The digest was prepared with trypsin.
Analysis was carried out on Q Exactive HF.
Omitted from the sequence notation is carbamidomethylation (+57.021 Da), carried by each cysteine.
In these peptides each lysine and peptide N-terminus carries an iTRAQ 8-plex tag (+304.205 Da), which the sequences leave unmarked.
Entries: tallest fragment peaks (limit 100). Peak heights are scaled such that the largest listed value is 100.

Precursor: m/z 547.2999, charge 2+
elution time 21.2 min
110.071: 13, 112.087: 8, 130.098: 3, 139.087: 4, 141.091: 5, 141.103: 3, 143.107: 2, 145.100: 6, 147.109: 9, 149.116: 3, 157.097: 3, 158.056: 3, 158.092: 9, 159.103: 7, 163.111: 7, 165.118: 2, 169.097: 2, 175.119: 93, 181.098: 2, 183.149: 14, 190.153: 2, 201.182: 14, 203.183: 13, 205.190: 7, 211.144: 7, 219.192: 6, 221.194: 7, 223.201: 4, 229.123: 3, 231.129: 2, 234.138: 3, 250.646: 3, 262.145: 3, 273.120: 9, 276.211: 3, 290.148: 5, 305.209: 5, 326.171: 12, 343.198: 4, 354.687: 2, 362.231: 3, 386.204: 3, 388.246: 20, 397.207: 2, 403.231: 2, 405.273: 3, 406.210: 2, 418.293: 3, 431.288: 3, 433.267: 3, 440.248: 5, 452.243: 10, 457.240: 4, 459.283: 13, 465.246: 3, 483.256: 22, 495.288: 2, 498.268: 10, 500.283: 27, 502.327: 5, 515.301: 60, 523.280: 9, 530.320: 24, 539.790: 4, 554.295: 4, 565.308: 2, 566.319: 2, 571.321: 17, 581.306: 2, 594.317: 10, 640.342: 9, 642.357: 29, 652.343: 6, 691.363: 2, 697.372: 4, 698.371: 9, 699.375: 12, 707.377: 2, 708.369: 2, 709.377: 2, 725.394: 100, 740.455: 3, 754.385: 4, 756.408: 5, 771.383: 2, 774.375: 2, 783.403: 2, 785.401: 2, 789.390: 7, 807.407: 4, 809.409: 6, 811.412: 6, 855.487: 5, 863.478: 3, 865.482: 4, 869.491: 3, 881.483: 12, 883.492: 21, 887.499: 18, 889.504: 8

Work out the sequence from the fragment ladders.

Precursor record: m/z 547.2999 | charge 2+ | neutral mass 1092.585 Da.

Stepping through the y ions from the C-terminus, beginning from water plus a proton (19.018):
y1 175.119: +156.101 = R
y2 290.148: +115.029 = D
y3 403.231: +113.083 = L/I
y4 500.283: +97.052 = P
y5 571.321: +71.038 = A
y6 642.357: +71.036 = A
The last y ion falls 451.24 short of MH+, which corresponds to M(+15.99) with the terminal +304.21

b ladder from the N-terminus, baseline proton = 1.007:
b1 452.243: +451.236 = M(+15.99) with the terminal +304.21
b2 523.280: +71.037 = A
b3 594.317: +71.037 = A
b4 691.363: +97.046 = P
What is left from the last b ion to MH+ less water: 384.22 = a gap, left open

Peptide match M[+15.9949]AAPIDR; calc. mass 1092.590 Da. Note that the steps do not separate L from I.

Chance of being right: 99%
Peaks accounted for: y1 (175.119); precursor-CH4SO++ (515.301); y6 (642.357); y4 (500.283); b3-CH4SO (530.320); y4-NH3 (483.256); y5 (571.321); b2-CH4SO (459.283); internal-PID (326.171); b3 (594.317); b1 (452.243); y2-NH3 (273.120); b2 (523.280); y1-NH3 (158.092); imm R-NH3 (112.087); b6-CH4SO (855.487); y2 (290.148); y5-NH3 (554.295); y3-NH3 (386.204); y4++ (250.646); a3 (566.319); y3 (403.231); a2 (495.288); internal-APID (397.207); b4 (691.363)